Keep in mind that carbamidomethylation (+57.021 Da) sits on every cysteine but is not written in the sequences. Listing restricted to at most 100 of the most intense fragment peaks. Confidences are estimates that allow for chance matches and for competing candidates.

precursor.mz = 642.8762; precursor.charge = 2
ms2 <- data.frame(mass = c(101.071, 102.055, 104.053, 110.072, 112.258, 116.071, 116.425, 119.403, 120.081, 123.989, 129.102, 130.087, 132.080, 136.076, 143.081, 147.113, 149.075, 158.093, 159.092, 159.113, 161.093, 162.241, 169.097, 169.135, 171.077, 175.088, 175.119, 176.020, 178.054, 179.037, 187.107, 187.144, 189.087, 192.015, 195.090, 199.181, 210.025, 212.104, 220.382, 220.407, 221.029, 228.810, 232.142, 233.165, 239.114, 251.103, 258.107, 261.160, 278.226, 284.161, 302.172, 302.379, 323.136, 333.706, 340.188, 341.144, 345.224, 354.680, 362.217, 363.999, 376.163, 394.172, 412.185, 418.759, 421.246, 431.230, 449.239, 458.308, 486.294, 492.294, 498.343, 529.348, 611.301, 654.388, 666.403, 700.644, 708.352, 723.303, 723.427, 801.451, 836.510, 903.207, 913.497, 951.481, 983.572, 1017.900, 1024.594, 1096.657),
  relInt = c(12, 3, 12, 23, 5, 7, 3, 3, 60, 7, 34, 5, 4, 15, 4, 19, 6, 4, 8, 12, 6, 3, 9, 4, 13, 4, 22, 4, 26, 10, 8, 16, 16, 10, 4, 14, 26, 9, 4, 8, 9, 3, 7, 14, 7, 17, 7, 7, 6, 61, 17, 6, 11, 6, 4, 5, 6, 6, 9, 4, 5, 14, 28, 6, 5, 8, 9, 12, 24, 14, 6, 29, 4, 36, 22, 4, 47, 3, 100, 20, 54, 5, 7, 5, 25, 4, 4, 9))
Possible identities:
1. STLFLGHALLGR 0.99
Modifications: none | Molecular formula: C59H97N17O15 | Monoisotopic mass: 1283.7350 Da | Precursor mass error: +2.2 ppm | Cleavages seen: 10 of 11 | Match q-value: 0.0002 | Neutral mass: 1283.738 Da | Residues whose order the peaks leave open: S1-T2
Peaks accounted for: 175.119 [y1 +R], 232.142 [y2 +G], 345.224 [y3 +L], 458.308 [y4 +L], 529.348 [y5 +A], 666.403 [y6 +H], 333.706 [y6²⁺], 723.427 [y7 +G], 362.217 [y7²⁺], 836.510 [y8 +L], 418.759 [y8²⁺], 983.572 [y9 +F], 492.294 [y9²⁺], 1096.657 [y10 +L], 189.087 [b2 +ST], 302.172 [b3 +L], 449.239 [b4 +F], 158.093 [y1-NH3], 171.077 [b2-H2O], 284.161 [b3-H2O], 431.230 [b4-H2O], 161.093 [a2], 421.246 [a4], 233.165 [LF-CO internal], 261.160 [LF internal], 110.072 [immonium H], 120.081 [immonium F]

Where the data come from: The enzyme used for digestion was trypsin. Spectra were acquired on Orbitrap Fusion. Fragments with a clear isotope pattern were recalculated as singly charged ions.